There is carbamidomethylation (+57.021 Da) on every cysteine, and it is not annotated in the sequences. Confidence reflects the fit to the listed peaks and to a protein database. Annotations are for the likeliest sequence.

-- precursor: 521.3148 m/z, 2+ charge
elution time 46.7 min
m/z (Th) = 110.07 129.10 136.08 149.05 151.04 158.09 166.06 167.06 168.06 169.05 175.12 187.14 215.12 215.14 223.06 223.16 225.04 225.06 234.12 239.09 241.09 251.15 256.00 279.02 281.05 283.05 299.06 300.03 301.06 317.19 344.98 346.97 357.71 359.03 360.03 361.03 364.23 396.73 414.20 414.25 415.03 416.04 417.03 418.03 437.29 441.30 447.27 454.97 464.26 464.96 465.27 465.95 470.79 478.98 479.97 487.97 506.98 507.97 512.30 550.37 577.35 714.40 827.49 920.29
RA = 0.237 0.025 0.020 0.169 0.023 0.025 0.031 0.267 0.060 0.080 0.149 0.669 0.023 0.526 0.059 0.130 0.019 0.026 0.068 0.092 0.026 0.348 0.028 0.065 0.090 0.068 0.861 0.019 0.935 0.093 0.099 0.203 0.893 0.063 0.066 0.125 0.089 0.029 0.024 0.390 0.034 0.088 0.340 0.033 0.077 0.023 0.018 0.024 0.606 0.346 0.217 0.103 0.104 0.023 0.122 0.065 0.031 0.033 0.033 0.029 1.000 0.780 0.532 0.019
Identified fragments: 175.12 [y1 +R]; 317.19 [y3 +AA]; 464.26 [y4 +F]; 577.35 [y5 +L]; 714.40 [y6 +H]; 357.71 [y6^2]; 827.49 [y7 +L]; 414.25 [y7^2]; 470.79 [y8^2 +L]; 215.14 [b2 +TL]; 158.09 [y1-17]; 447.27 [b4-18]; 187.14 [a2]; 512.30 [precursor-18^2]; 223.16 [int(LH-28)]; 251.15 [int(LH)]; 364.23 [int(LLH)]; 110.07 [imm. H]
Matches:
1. TLLHLFAAR, probability 99%
Modifications: none; Formula: C49H80N14O11; Error: +1.9 ppm; Bonds covered: 7 of 8; Order not shown by the fragments: none

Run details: Organism(s): Homo sapiens. Fragmentation = HCD.